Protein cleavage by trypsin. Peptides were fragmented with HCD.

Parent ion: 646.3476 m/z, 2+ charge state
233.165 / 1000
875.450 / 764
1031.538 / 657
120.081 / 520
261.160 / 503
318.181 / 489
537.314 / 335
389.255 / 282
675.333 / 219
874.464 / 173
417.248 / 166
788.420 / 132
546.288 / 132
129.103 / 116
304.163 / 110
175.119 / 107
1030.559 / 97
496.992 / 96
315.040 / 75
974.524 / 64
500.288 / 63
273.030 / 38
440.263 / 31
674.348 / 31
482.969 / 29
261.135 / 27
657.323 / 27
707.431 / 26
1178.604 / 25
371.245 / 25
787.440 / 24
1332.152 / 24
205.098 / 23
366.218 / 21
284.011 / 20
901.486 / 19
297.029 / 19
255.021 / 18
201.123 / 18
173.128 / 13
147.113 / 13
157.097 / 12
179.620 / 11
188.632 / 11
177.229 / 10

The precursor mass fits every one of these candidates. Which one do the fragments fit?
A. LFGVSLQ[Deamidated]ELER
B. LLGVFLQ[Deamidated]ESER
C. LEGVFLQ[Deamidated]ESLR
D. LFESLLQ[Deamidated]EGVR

Which one? A, LFGVSLQ[Deamidated]ELER. Matched b and y ions by option: 12 for A, 4 for B, 4 for C and 4 for D.

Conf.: 99%
Peak annotations:
175.119 y1
304.163 y2
546.288 y4
675.333 y5
788.420 y6
974.524 y8
1031.538 y9
1178.604 y10
261.160 b2
318.181 b3
417.248 b4
875.450 b8
657.323 y5-18
233.165 a2
389.255 a4
129.103 internal GV-28
157.097 internal GV
173.128 internal SL-28
201.123 internal SL
205.098 internal FG
120.081 imm F